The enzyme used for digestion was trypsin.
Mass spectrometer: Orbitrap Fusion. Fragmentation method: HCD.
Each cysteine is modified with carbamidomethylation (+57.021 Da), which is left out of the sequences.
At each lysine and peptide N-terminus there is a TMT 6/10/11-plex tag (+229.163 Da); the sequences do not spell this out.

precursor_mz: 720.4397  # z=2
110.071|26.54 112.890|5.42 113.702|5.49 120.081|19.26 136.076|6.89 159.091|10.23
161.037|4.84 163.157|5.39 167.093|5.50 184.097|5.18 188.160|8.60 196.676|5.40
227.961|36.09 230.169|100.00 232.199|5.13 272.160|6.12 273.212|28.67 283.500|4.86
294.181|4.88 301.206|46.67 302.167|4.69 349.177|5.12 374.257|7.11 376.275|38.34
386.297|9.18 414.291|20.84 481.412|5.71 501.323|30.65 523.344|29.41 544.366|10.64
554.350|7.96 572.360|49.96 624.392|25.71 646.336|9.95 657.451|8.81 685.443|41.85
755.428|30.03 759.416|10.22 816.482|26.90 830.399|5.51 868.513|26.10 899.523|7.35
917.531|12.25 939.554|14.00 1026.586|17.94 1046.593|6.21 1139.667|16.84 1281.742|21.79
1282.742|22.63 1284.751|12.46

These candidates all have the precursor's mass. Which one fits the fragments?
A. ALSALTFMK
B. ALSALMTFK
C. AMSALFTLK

B - ALSALMTFK. Matched ions (b and y): 11 for A, 15 for B and 3 for C.

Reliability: 99%
Assigned peaks:
immonium F: 120.08
tag ion: 230.17
internal LSA: 272.16
a1: 273.21
b1: 301.21
y1: 376.28
a2: 386.30
b2: 414.29
b3: 501.32
y2: 523.34
a4: 544.37
b4-H2O: 554.35
b4: 572.36
y3: 624.39
a5: 657.45
b5: 685.44
y4: 755.43
b6: 816.48
y5: 868.51
b7-H2O: 899.52
b7: 917.53
y6: 939.55
y7: 1026.59
b8-H2O: 1046.59
y8: 1139.67